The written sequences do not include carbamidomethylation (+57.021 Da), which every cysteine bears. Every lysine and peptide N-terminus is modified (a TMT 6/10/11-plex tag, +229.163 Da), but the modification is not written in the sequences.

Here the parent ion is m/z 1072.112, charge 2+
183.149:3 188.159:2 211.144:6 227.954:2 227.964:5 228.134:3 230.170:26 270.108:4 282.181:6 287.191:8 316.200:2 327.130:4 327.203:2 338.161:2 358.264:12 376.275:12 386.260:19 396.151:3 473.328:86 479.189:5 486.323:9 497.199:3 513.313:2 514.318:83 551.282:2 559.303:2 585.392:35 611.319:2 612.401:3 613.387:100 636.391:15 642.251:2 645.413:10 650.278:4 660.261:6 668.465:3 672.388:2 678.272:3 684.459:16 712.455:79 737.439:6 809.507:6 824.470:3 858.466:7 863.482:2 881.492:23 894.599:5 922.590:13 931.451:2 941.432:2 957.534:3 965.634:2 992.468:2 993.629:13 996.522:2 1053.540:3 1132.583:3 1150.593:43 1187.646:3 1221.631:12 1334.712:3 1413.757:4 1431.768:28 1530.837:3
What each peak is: y1 376.275, y2 473.328, y3 636.391, y4 737.439, y5 824.470, y6 881.492, y7 996.522, y8 1053.540, y9 1150.593, y10 1221.631, y10^2 611.319, y11 1334.712, y12 1431.768, y13 1530.837, b1 287.191, b2 386.260, b3 514.318, b4 613.387, b5 712.455, b6 809.507, b7 922.590, b8 993.629, y6-18 863.482, y9-18 1132.583, y12-18 1413.757, a2 358.264, a3 486.323, a4 585.392, a5 684.459, a7 894.599, a8 965.634, int(PI-28) 183.149, int(PI) 211.144, int(VQ) 228.134, int(PGD) 270.108, int(PIA) 282.181, int(PGDG) 327.130, int(VQV) 327.203, int(PIAPGD) 551.282, cleaved tag 230.170
Proposed sequence: GVQVVPIAPGDGSTYPK (99%)
Modified residues: only the fixed ones
Elemental formula: C92[13C]8H161N21[15N]2O28
Calculated mass: 2142.2090 Da
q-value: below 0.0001
From protein: Peptidyl-prolyl cis-trans isomerase Fkbp12 (Fkbp12, P48375)
Protein positions: 2-18
Taxon: Drosophila melanogaster
Order taken from the database: none

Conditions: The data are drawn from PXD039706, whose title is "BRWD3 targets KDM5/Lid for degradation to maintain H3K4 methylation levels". Organism(s): Drosophila melanogaster. Protease for the digest: trypsin. Acquired on Orbitrap Fusion with HCD.